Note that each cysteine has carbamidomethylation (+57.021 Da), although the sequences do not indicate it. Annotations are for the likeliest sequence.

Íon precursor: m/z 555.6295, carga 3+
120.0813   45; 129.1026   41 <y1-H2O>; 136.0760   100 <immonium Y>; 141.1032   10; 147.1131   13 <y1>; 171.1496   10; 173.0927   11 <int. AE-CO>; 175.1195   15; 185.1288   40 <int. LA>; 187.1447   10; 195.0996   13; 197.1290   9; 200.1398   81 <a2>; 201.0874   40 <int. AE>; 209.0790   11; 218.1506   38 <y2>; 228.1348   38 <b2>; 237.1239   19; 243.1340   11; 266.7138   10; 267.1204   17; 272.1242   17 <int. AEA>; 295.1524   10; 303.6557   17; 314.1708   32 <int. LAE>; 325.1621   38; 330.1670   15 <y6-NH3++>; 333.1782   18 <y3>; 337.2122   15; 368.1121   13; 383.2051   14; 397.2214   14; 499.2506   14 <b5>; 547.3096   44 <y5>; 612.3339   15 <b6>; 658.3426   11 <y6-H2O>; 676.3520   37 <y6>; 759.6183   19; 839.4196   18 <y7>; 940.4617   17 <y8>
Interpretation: NLAEALLTYETLDAK
Estimated probability: 99%
Modified residues: none
Error: -0.1 ppm
Bond coverage: 10 of 14
Protein match: ATP-dependent zinc metalloprotease YME1L1 (YME1L1, Q96TA2)

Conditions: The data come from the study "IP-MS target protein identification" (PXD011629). Sample conditions: material: SDS-PAGE gel band of immunoprecipitate; treatment: immunoprecipitation with monoclonal antibody; extract: antibody pull-down, in-gel digest. The proteins had been digested by trypsin. Peptides were fragmented with HCD.